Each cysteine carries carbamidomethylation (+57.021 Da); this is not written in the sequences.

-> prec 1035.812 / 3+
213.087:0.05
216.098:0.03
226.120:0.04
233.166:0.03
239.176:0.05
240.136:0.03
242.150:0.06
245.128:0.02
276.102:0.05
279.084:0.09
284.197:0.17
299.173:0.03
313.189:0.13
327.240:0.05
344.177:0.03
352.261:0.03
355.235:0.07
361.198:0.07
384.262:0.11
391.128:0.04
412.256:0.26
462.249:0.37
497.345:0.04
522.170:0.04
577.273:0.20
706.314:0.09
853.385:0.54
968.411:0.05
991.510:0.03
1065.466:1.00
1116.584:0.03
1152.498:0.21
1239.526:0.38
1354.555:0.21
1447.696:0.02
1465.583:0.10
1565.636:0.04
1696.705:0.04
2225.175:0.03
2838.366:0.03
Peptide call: AVLAGIYNTTELVM[+15.9949]MQDSSPDFEDTWR
Conf.: 55%
Other contenders: AVLAGIYNTTELVMM[+15.9949]QDSSPDFEDTWR (prob. 40%)
Protein: Ubiquinone biosynthesis protein COQ9, mitochondrial (Coq9, Q8K1Z0)
Location: 240-266
Organism: Mus musculus
Explained peaks, taking the likeliest candidate: y2 (361.198); y3 (462.249); y4 (577.273); y5 (706.314); y6 (853.385); y7 (968.411); y8 (1065.466); y9 (1152.498); y10 (1239.526); y11 (1354.555); b3 (284.197); b4 (355.235); b5 (412.256); y12-NH3 (1465.583); a4 (327.240); a5 (384.262); int PD (213.087); int NT (216.098); int LAG (242.150); int M[+15.9949]M (279.084); int M[+15.9949]MQD (522.170)

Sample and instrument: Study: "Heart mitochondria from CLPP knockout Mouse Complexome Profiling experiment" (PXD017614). Organism: Mus musculus. Sample details: material: heart mitochondria; extract: digitonin, BN-PAGE gel slices. Peptides were generated by digestion with trypsin. Data acquired on Q Exactive. These are deconvoluted peaks, so an ion of higher charge, the precursor included, can appear at its 1+ m/z.